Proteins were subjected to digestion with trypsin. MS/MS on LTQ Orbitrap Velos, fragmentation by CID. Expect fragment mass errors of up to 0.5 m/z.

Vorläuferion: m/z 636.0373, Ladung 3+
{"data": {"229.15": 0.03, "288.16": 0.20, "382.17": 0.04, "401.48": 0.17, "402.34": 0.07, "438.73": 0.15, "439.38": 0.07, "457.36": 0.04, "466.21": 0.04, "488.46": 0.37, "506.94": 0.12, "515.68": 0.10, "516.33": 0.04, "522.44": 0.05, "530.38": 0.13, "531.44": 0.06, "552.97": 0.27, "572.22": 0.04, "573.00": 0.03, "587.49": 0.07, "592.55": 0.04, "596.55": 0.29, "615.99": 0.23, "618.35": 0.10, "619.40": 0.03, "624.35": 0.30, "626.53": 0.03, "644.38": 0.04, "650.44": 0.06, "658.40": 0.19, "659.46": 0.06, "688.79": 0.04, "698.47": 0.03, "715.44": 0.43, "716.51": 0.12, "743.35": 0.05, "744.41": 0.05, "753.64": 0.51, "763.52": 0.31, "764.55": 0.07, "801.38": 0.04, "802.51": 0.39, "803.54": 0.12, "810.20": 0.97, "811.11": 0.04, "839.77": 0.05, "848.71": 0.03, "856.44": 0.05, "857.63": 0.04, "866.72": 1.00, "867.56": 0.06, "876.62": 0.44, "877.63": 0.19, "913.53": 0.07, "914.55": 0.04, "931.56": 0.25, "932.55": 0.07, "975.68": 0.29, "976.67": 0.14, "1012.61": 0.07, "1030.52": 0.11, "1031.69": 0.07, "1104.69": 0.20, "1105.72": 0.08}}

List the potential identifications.
LPTPIQIIVESGQELIR
Reliability: 99%
Next best: none found

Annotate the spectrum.
b16++ (866.72); b15++ (810.20); b14++ (753.64); b8 (876.62); y6 (715.44); y7 (802.51); b9++ (488.46); b7 (763.52); b11++ (596.55); b9 (975.68); b10++ (552.97); y8 (931.56); b12-H2O++ (615.99); y2 (288.16); b10 (1104.69); b8 isotope (877.63); y5 (658.40); b8++ (438.73); b9 isotope (976.67); y4 (530.38); y7 isotope (803.54); y9-H2O++ (506.94); y6 isotope (716.51); y9 (1030.52); y9++ (515.68); b10 isotope (1105.72); b7 isotope (764.55); y8-H2O (913.53); b11-H2O++ (587.49); y8 isotope (932.55); y9-H2O (1012.61); y9 isotope (1031.69); b6 (650.44); y5 isotope (659.46); b5 (522.44); y8++ (466.21); y8-H2O isotope (914.55); y6-NH3 (698.47); y15++ (848.71)

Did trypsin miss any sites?
The peptide contains none.